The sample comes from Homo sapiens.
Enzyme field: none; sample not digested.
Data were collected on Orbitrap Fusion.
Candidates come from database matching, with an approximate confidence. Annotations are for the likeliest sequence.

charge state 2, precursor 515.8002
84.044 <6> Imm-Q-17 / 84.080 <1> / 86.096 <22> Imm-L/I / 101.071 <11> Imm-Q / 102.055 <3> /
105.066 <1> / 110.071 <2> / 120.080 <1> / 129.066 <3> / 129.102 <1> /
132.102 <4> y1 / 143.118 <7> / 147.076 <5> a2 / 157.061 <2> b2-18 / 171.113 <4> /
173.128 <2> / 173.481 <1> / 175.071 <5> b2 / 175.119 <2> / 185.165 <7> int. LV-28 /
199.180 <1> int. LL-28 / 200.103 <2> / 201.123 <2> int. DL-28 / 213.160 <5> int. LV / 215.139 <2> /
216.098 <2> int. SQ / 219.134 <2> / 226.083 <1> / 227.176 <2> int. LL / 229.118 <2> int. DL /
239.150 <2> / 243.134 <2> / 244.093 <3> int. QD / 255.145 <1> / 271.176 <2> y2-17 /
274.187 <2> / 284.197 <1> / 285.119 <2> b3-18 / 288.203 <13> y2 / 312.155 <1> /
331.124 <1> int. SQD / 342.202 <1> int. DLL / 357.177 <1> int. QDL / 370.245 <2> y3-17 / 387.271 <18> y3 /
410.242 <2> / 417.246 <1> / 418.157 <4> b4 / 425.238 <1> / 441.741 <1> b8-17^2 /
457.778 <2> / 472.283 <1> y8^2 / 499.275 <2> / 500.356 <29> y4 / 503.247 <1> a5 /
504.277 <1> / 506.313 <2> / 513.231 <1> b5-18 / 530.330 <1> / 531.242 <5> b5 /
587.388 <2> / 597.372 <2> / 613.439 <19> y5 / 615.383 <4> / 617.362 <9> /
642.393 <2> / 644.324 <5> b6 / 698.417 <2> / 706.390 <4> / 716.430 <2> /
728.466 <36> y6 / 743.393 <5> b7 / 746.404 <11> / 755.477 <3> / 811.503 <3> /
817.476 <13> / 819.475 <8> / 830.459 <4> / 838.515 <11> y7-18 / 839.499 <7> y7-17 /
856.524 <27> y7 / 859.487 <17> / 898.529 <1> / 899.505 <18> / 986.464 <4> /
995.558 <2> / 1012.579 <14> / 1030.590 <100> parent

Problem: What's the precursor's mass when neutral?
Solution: The neutral mass is 1029.586 Da, from (m/z − 1.00728) × 2.

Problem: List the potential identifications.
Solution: SSQDLLVRL 0.99